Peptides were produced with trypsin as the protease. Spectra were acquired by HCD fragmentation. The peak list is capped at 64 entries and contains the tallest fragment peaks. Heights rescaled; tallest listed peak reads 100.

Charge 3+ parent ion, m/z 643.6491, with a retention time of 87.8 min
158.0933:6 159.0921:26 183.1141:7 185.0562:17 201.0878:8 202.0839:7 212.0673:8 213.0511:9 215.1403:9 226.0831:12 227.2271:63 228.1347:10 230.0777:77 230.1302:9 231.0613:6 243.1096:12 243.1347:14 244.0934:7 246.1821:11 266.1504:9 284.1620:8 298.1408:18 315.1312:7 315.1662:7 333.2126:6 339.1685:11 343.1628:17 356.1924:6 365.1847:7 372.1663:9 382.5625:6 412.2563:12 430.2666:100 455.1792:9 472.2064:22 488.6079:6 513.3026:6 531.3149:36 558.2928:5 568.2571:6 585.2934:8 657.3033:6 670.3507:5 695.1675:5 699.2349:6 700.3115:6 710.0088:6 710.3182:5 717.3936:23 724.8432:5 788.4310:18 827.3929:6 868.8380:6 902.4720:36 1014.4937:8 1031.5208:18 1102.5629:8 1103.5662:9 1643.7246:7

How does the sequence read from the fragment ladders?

Since the precursor at m/z 643.6491 has charge 3+, its neutral mass is 1927.925 Da.

y ladder as read from the C-terminus, with water plus a proton (19.018) as the base:
y2 246.1821: +227.1643 = possibly K + V
y3 333.2126: +87.0305 = S
y4 430.2666: +97.0540 = P
y5 531.3149: +101.0483 = T
y6 717.3936: +186.0787 = W
y7 788.4310: +71.0374 = A
y8 902.4720: +114.0410 = N
y9 1031.5208: +129.0488 = E
y10 1102.5629: +71.0421 = A
Step from the final y ion to the whole peptide (MH+): 826.37 = a gap, left open

In the b series, reading runs from the N-terminus and begins at a proton (1.007):
b2 230.0777: +229.0704 = possibly D + N
b3 343.1628: +113.0851 = L/I
b4 472.2064: +129.0436 = E
b5 585.2934: +113.0870 = L/I
b7 827.3929: +242.0995 = possibly N + Q

So far the sequence reads (229.0704 Da)LEL(242.0995 Da)AENAWTPS(227.1643 Da), with masses in place of the unread parts. Any L could be I.

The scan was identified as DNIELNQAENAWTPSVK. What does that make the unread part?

The gap of 229.0704 is DN, calculated 229.070.
The gap of 242.0995 is NQ, calculated 242.102.
The gap of 227.1643 is VK, calculated 227.163.
The peptide's calculated mass is 1927.928 Da.

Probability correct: 99%
Annotation: Imm-W 159.0921 | internal-AE 201.0878 | a2 202.0839 | b2-H2O 212.0673 | b2-NH3 213.0511 | internal-IE-CO 215.1403 | internal-EN-H2O 226.0831 | internal-NI 228.1347 | b2 230.0777 | internal-NQ 243.1096 | internal-IE 243.1347 | internal-EN 244.0934 | y2 246.1821 | internal-PSV-H2O 266.1504 | internal-PSV 284.1620 | internal-AEN 315.1312 | a3 315.1662 | y3 333.2126 | b3 343.1628 | internal-LNQ 356.1924 | internal-NAW 372.1663 | y4-H2O 412.2563 | y4 430.2666 | b4-NH3 455.1792 | b4 472.2064 | y5-H2O 513.3026 | y5 531.3149 | b5-NH3 568.2571 | b5 585.2934 | y6 717.3936 | y7 788.4310 | b7 827.3929 | y8 902.4720 | y9-NH3 1014.4937 | y9 1031.5208 | y10 1102.5629 | y10 13C 1103.5662